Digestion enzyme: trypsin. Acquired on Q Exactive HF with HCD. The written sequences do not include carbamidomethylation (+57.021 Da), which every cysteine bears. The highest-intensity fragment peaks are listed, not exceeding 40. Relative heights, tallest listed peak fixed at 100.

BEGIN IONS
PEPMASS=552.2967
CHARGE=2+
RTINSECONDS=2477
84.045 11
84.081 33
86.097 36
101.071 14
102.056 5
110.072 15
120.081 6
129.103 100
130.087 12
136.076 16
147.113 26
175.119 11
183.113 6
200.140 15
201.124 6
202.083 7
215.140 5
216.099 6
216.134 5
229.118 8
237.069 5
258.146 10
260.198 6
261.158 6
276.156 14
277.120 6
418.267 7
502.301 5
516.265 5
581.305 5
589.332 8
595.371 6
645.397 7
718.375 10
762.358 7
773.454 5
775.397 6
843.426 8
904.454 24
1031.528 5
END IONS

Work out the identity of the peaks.
84.045 → imm(E-H2O)
84.081 → imm(K-NH3)
86.097 → imm(L/I)
101.071 → imm(Q)
102.056 → imm(E)
129.103 → y1-H2O
130.087 → y1-NH3
147.113 → y1
183.113 → b2-NH3
200.140 → b2
261.158 → y2
502.301 → y4
589.332 → y5
718.375 → y6
904.454 → y7

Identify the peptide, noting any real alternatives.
{"AKWESLQNK": 0.99}

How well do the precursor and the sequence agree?
We calculate m/z 552.2958, so the error is +1.6 ppm.

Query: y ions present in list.
y1, y2, y4, y5, y6 and y7.

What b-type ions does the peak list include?
b2.

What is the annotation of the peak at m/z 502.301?
m/z 502.301 is assigned as y4, that is, the last 4 residues (LQNK), charge 1+.